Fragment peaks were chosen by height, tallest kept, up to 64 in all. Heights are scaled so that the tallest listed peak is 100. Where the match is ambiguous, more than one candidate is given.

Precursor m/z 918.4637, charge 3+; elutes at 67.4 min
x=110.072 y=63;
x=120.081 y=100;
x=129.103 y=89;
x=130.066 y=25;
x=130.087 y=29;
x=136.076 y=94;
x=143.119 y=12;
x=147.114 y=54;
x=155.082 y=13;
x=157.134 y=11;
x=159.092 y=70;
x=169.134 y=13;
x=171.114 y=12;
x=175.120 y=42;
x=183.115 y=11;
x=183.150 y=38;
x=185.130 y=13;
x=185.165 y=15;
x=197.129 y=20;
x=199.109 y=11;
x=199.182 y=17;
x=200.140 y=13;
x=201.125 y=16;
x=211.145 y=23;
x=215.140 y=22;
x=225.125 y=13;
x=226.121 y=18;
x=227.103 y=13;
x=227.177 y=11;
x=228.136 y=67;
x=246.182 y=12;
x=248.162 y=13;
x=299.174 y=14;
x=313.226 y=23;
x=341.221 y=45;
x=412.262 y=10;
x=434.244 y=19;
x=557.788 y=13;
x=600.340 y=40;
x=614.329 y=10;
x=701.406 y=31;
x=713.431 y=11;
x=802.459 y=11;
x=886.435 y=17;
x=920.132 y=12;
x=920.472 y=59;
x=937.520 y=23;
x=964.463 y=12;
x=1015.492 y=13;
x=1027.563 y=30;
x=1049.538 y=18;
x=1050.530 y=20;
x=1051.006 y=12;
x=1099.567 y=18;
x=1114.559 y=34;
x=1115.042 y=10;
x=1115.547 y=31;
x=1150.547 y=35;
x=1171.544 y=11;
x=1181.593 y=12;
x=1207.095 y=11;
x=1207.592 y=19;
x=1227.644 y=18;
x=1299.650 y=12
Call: GGLLIAEATGVSDTAQGYPQTPGIWTK + a sodium ion in place of a proton (+21.982 Da) (site open) (weak)
Measured neutral mass: 2752.369 Da
Peak labels: 147.11 y1 | 248.16 y2 | 434.24 y3 | 701.41 y6 | 802.46 y7 | 1027.56 y9 | 886.44 y16++ | 964.46 y18++ | 1115.04 y21++ | 1150.55 y22++ | 1207.10 y23++ | 228.14 b3 | 341.22 b4 | 129.10 y1-H2O | 130.09 y1-NH3 | 200.14 a3 | 313.23 a4 | 136.08 imm Y | 159.09 imm W | 1207.59 y23++ isotope

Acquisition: Protein digestion was performed with trypsin. Ion dissociation was performed by HCD.